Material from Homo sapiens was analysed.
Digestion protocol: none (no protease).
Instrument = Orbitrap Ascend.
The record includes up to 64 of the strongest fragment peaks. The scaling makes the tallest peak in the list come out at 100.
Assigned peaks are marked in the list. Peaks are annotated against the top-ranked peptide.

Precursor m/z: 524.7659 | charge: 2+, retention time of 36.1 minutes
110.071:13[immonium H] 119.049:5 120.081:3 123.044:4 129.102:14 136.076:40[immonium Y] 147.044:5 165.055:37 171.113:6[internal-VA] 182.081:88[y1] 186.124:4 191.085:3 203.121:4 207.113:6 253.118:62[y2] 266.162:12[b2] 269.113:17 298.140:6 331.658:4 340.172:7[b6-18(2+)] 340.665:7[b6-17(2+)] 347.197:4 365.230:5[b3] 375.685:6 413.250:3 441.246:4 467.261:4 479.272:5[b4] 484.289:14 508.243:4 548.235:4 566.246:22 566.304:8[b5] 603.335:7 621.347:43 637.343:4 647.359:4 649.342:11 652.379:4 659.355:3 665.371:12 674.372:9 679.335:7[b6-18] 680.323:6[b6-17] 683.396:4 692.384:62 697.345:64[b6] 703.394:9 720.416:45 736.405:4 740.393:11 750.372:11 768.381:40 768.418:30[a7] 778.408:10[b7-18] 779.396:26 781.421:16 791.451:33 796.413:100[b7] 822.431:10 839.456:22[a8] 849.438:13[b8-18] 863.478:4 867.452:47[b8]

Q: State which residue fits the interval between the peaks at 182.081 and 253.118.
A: The gap equals 71.037 and corresponds to alanine (A), which has a residue mass of 71.037.

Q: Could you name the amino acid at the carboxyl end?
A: Tyrosine (Y)

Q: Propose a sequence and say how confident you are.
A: HKVNSMVAY
P(correct): 0.99

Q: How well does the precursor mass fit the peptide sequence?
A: The m/z should be 524.7659 in theory, so the error is +0.1 ppm.